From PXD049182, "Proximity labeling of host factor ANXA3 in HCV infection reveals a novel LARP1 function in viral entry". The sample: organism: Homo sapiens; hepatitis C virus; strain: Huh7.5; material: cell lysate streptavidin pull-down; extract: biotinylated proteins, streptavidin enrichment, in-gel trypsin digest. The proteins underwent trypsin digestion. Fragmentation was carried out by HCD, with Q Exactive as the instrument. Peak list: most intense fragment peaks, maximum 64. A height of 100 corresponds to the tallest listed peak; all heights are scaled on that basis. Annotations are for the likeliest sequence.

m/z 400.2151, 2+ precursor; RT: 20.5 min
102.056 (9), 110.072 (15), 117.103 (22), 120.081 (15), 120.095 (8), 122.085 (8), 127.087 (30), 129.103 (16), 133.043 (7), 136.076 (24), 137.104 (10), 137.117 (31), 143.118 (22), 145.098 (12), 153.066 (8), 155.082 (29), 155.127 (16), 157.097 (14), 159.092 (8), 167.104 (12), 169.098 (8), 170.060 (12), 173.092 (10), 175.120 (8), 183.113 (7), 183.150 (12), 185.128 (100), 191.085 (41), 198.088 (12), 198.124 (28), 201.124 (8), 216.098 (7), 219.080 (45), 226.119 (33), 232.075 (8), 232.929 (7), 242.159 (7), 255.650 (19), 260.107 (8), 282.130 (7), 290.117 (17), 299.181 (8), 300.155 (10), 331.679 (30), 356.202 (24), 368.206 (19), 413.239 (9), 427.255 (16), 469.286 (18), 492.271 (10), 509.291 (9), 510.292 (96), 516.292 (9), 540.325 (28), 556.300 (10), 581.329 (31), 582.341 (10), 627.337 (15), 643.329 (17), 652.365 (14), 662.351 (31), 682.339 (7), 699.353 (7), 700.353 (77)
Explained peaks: {"700.35": "y7", "137.12": "y1-H2O", "540.33": "y6", "356.20": "y4", "469.29": "y5", "155.13": "y1", "299.18": "y3", "260.11": "b2", "242.16": "y2", "682.34": "y7-H2O", "133.04": "immonium C(cam)"}
Rank 1: VC(+57.02)ALGGSK(+8.01) [0.99]
Error: +0.9 ppm | Share of listed intensity explained: 19% | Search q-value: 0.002 | Precursor neutral mass: 798.416 Da